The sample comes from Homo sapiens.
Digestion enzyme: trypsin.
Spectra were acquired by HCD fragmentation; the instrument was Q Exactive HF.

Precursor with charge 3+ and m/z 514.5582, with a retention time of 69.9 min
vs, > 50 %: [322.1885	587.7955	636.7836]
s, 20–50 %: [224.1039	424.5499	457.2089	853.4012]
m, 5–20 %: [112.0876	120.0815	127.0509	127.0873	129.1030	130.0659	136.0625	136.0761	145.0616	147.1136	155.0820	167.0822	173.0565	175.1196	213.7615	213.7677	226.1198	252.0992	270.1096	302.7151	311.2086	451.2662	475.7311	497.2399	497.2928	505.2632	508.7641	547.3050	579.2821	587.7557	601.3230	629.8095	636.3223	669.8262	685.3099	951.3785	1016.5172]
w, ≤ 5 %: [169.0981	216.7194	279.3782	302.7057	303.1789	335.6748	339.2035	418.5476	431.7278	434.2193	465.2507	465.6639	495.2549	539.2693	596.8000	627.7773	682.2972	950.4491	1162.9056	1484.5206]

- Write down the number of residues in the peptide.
  13 residues in total.

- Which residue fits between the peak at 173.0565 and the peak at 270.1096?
  For a gap of 97.0531, the match is proline (P), with residue mass 97.0528.

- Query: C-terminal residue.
  That is arginine (R).

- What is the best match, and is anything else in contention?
  DGPPLRGS(ph)NMDFR (prob. 0.99)

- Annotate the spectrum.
  imm. R-NH3 at 112.0876 | imm. F at 120.0815 | int. GP-CO at 127.0873 | a2 at 145.0616 | int. GP at 155.0820 | b2 at 173.0565 | y1 at 175.1196 | b3-H2O at 252.0992 | b3 at 270.1096 | y2 at 322.1885 | y11^3 at 457.2089 | y9-H3PO4^2 at 539.2693 | y10-H3PO4^2 at 587.7955 | y10-H2O^2 at 627.7773 | y11-H3PO4^2 at 636.3223 | y10^2 at 636.7836 | y5 at 682.2972 | y11^2 at 685.3099